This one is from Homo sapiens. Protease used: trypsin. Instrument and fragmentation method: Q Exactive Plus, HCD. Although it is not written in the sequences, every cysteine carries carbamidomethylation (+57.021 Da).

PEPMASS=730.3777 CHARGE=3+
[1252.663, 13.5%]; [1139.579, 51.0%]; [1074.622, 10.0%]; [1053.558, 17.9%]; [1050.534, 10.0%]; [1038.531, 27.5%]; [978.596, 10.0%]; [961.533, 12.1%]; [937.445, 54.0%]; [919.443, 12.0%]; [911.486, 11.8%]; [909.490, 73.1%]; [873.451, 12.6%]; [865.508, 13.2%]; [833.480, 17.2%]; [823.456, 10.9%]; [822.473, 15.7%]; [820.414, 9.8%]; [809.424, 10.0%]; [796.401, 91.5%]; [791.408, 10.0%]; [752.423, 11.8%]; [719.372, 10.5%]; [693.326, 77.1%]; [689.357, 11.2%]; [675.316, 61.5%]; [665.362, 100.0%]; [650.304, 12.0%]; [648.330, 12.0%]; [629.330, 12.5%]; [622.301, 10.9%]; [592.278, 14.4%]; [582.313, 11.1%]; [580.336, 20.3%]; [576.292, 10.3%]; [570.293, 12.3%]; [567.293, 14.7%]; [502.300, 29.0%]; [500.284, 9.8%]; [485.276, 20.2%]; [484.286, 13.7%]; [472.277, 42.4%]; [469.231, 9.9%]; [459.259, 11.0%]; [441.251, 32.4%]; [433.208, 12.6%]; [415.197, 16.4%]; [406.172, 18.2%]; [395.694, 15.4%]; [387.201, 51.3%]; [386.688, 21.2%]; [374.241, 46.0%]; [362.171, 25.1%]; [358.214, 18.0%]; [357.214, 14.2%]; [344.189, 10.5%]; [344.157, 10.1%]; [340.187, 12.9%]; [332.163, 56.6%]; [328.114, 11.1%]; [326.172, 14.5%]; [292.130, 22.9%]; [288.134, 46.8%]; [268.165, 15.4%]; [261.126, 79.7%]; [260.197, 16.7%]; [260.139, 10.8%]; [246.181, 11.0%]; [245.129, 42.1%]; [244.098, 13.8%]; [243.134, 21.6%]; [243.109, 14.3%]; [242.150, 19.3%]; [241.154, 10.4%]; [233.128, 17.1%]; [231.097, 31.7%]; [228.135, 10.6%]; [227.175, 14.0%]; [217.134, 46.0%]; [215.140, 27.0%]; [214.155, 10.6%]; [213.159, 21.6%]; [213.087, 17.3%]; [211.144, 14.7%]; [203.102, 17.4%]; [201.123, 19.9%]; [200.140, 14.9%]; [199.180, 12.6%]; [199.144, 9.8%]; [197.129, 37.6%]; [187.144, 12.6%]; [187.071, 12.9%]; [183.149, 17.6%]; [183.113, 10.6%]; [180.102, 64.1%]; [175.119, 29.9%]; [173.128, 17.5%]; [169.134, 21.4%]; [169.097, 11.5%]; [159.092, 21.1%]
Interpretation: LM(ox)APYTPFLTELMYQNLK
Match confidence: almost certain
Modifications: oxidation on M2; Elemental formula: C102H157N21O28S2; Monoisotopic mass: 2188.0948 Da; Intensity explained: 47%; Bond coverage: 13 of 17; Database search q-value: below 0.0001; Protein: Isoleucine--tRNA ligase, cytoplasmic (IARS1, P41252); Location: 768-785; Organism: Homo sapiens; Observed mass: 2188.111 Da
Annotated peaks: 197.129 (b2-CH4SO), 233.128 (a2), 260.197 (y2), 261.126 (b2), 268.165 (b3-CH4SO), 332.163 (b3), 357.214 (y3-NH3), 358.214 (PFL internal), 362.171 (PYT internal), 374.241 (y3), 406.172 (YQN internal), 433.208 (APYT internal), 459.259 (TPFL internal), 484.286 (y4-H2O), 485.276 (y4-NH3), 502.300 (y4), 570.293 (y9++), 592.278 (b5), 629.330 (b6-CH4SO), 648.330 (y5-NH3), 665.362 (y5), 675.316 (b6-H2O), 693.326 (b6), 719.372 (PYTPFL internal), 796.401 (y6), 873.451 (b8-CH4SO), 909.490 (y7), 919.443 (b8-H2O), 937.445 (b8), 1038.531 (y8), 1050.534 (b9), 1139.579 (y9), 1252.663 (y10)